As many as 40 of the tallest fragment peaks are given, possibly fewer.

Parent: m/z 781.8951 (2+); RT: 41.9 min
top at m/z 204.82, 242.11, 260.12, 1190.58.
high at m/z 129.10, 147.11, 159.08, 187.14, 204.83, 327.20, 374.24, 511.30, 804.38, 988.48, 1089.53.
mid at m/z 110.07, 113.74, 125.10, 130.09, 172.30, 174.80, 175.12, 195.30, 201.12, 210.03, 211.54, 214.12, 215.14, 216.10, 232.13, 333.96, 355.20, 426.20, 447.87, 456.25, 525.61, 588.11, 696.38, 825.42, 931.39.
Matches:
* TGTITTYENAHNLK (99%)
Modified residues: none | Chemical formula: C67H107N19O24 | Matched intensity: 64% | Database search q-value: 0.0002 | Measured neutral mass: 1561.776 Da | Residues the ladder does not order: T1-G2, N9-A10, N12-L13
Peak annotations: y1 +K = 147.11; y3 +NL = 374.24; y4 +H = 511.30; y6 +NA = 696.38; y7 +E = 825.42; y8 +Y = 988.48; y9 +T = 1089.53; y10 +T = 1190.58; b2 +TG = 159.08; b3 +T = 260.12; y1-H2O = 129.10; y1-NH3 = 130.09; b3-H2O = 242.11; b4-H2O = 355.20; b5-H2O = 456.25; a3 = 232.13; int. TI-CO = 187.14; int. TI = 215.14; Imm-H = 110.07

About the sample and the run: The enzyme used for digestion was trypsin. These spectra were measured on Q Exactive.